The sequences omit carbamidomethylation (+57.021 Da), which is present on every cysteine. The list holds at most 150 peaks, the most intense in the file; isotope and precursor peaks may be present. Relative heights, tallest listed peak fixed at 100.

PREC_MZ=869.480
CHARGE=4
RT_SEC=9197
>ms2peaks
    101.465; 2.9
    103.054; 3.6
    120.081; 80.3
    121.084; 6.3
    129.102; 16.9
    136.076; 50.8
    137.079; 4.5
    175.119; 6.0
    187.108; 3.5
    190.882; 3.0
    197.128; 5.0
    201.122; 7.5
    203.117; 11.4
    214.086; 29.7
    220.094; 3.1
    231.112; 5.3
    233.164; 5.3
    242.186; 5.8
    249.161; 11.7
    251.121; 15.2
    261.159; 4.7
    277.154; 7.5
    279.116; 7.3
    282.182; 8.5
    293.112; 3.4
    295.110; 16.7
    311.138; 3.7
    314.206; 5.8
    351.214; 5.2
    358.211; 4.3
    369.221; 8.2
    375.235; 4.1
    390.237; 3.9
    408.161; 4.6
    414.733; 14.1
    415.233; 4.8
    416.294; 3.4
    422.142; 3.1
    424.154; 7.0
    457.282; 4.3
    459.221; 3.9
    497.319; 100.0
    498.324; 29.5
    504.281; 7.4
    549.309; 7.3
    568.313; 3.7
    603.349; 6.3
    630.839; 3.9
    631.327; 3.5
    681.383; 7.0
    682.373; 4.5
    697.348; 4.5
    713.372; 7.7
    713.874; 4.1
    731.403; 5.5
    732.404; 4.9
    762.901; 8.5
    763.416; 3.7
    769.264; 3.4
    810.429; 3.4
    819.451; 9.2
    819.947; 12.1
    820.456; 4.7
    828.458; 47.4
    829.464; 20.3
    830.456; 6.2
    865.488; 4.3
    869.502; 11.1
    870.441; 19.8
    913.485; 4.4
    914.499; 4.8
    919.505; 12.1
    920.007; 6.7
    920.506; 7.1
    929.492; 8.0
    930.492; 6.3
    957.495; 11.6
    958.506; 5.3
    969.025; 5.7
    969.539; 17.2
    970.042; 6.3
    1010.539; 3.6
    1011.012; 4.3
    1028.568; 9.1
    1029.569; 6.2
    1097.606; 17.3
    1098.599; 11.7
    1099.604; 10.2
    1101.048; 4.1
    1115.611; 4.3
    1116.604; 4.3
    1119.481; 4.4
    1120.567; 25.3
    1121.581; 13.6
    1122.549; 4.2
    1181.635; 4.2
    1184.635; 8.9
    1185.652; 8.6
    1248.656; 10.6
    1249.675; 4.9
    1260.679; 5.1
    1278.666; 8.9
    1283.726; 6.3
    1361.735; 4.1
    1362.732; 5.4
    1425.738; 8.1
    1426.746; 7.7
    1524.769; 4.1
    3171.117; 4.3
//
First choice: VPLFPVFDLSYFIVSIIYLKYEPGAVELSR [99%]
Chemical formula: C171H256N34O43 | Theoretical neutral mass: 3473.8891 Da | Share of listed intensity explained: 51% | Cleavages seen: 20 of 29 | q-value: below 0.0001 | Source protein: Trimeric intracellular cation channel type A (Tmem38a, Q3TMP8) | Taxon: Mus musculus | Neutral mass: 3473.891 Da | Order taken from the database: V1-P2, L3-F4, P5-L9, S15-I16, G24-A25, L28-S29
Fragment assignments: 120.081 = immonium F; 121.084 = immonium F isotope; 136.076 = immonium Y; 137.079 = immonium Y isotope; 175.119 = y1; 187.108 = int VS; 197.128 = b2; 201.122 = int LS; 233.164 = int LF-CO; 242.186 = int LK; 249.161 = int IY-CO; 261.159 = int LF; 277.154 = int IY; 293.112 = int YE; 311.138 = int YF; 314.206 = int SII; 358.211 = y3-NH3; 375.235 = y3; 390.237 = int IIY; 414.733 = y8^2; 415.233 = y8^2 isotope; 457.282 = b4; 459.221 = int PVFD; 504.281 = y4; 568.313 = int YLKY; 603.349 = y5; 681.383 = y12^2; 731.403 = y7; 732.404 = y7 isotope; 762.901 = y13^2; 810.429 = y14-H2O^2; 819.451 = y14^2; 819.947 = y14^2 isotope; 828.458 = y8; 829.464 = y8 isotope; 919.505 = y16^2; 920.007 = y16^2 isotope; 920.506 = y16^2 2nd isotope; 957.495 = y9; 958.506 = y9 isotope; 969.025 = y17^2; 1028.568 = b9; 1029.569 = b9 isotope; 1097.606 = b10-H2O; 1115.611 = b10; 1120.567 = y10; 1248.656 = y11; 1260.679 = b11-H2O; 1278.666 = b11; 1361.735 = y12; 1362.732 = y12 isotope; 1425.738 = b12; 1426.746 = b12 isotope

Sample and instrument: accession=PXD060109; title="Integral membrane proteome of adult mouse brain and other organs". The origin of the sample is Mus musculus. Experimental condition: genotype: wild type; material: skeletal muscle; extract: integral membrane fraction (carbonate-extracted); time: adult. Proteolytic enzyme: trypsin.